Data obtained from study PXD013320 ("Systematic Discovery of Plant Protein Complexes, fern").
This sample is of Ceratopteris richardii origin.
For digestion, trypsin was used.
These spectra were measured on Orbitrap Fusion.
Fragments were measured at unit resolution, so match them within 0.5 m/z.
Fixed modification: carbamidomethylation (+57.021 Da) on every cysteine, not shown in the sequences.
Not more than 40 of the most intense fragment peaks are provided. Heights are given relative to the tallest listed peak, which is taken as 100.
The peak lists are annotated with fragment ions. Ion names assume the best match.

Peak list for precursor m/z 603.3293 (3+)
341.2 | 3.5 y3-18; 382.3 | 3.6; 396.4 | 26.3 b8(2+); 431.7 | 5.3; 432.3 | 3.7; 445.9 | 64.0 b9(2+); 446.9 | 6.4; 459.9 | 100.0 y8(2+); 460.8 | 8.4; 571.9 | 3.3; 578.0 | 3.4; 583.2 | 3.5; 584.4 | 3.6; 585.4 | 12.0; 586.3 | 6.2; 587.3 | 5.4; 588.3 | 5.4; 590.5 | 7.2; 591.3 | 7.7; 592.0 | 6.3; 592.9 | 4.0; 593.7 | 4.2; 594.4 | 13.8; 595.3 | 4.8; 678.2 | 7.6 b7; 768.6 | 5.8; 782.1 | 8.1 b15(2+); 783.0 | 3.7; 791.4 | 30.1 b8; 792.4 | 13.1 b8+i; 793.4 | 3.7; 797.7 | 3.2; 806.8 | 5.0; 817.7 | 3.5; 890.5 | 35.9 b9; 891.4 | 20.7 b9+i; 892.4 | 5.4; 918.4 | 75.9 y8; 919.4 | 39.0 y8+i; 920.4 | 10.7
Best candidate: AHAIGVELVPFDEALAR, 0.90
Modified residues: none
Theoretical neutral mass: 1806.9628 Da
Error: +1.8 ppm
Cleavages seen: 4 of 16
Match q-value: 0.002
Measured neutral mass: 1806.966 Da
Residues whose order the peaks leave open: A1-E7, P10-L15, A16-R17